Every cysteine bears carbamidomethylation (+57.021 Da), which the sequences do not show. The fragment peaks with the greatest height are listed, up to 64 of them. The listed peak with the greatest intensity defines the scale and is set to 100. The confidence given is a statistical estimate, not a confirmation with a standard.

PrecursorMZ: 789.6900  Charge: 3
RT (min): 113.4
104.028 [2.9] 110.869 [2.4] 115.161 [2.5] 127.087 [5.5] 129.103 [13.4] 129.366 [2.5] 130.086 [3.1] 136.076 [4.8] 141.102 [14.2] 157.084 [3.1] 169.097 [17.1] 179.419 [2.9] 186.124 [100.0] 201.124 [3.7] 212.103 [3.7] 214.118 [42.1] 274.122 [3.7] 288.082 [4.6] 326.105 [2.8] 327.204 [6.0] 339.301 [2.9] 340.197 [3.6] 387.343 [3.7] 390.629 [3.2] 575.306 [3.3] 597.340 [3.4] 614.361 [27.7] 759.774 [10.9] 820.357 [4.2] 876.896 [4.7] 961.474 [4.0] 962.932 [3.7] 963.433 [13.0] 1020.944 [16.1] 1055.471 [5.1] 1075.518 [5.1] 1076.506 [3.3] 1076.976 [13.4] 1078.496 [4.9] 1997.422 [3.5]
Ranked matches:
1. NVIDGDLCEQFNSMEPNKQK isolated at M+1, probability 70%
2. NVIDGDLCEQFN[+0.9840]SMEPNKQK, probability 10%
3. NVIDGDLCEQ[+0.9840]FNSMEPNKQK, probability 10%
Organism: Homo sapiens
Interpreted peaks (first sequence): 129.103 = y_1-H2O, 130.086 = y_1-NH3, 186.124 = a_2, 212.103 = PN internal, 214.118 = b_2, 274.122 = LC internal, 288.082 = DGD internal, 327.204 = b_3, 340.197 = PNK internal, 597.340 = y_5-NH3, 614.361 = y_5, 820.357 = y_13(2+), 876.896 = y_14(2+), 961.474 = y_8, 962.932 = y_16(2+), 963.433 = y_16(2+)+i, 1075.518 = y_9, 1076.976 = y_18(2+)

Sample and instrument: The biological source of the sample is Homo sapiens. Recorded for this sample: material: peripheral blood mononuclear cells; treatment: inflammatory stimulation plus dexamethasone; extract: nuclear proteins; method: Q Exactive LC-MS/MS. Peptides were produced with trypsin as the protease. Fragmentation mode: HCD.